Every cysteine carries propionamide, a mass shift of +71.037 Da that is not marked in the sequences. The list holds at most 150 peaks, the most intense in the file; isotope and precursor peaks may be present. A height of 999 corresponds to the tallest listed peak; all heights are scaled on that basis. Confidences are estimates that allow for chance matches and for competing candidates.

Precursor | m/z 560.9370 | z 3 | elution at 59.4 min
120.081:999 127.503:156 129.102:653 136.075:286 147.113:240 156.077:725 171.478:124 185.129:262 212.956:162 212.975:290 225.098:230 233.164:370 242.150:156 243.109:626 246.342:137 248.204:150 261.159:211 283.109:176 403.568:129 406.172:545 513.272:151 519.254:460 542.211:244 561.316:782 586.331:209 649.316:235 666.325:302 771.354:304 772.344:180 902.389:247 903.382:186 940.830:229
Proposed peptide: TKPADEEMLFIYSH (near certain, 98%)
Theoretical neutral mass: 1679.7865 Da; Precursor error: +1.6 ppm; Measured neutral mass: 1679.789 Da; Termini: one end was not made by the enzyme; Residues the ladder does not order: T1-D5
What each peak is: 120.081 F immonium | 136.075 Y immonium | 156.077 y1 | 225.098 y2-18 | 233.164 int(LF-28) | 243.109 y2 | 261.159 int(LF) | 406.172 y3 | 513.272 b5 | 519.254 y4 | 542.211 int(PADEE) | 666.325 y5 | 771.354 b7 | 902.389 b8

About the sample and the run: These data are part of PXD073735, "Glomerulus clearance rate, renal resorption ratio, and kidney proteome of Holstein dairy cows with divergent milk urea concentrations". Species of origin: Bos taurus. The sample: strain: German Holstein; material: kidney cortex and medulla; medium: total mixed ration, 15% crude protein. Proteolytic enzyme: trypsin. Mass spectrometer used: Q Exactive HF.